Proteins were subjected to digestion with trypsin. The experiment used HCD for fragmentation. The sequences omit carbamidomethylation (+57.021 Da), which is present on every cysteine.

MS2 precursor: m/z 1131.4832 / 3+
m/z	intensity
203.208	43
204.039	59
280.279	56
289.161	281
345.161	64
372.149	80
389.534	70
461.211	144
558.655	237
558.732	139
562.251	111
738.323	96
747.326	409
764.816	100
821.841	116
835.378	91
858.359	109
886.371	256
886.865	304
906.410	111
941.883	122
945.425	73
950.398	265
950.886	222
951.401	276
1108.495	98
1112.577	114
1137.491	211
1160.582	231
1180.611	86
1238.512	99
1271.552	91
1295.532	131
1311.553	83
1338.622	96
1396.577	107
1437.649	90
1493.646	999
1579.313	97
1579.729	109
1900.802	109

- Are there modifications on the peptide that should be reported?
  Yes, namely carbamylation on the N-terminus.

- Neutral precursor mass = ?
  3391.428 Da, found by subtracting 1.00728 from the m/z and multiplying the difference by 3.

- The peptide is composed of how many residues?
  The peptide is 30 residues long.

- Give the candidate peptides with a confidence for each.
    (carb)-AAEAHVDAHYYEQNEQPTGTCAACITGDNR, almost certain, 99%

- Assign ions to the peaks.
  {"289.161": "y2", "345.161": "int(ACI)", "372.149": "int(EQN)", "461.211": "y4", "562.251": "y5", "738.323": "y14-H2O^2", "747.326": "y14^2", "764.816": "b13^2", "821.841": "b14^2", "835.378": "y7", "886.371": "b15^2", "886.865": "b15^2 isotope", "906.410": "y8", "941.883": "b16-NH3^2", "945.425": "b9", "950.398": "b16^2", "1108.495": "b10", "1137.491": "y10", "1238.512": "y11", "1271.552": "b11", "1295.532": "y12", "1396.577": "y13", "1493.646": "y14"}

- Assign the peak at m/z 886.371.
  Assignment for m/z 886.371: b15^2, i.e. the first 15 residues (AAEAHVDAHYYEQNE), charge 2+.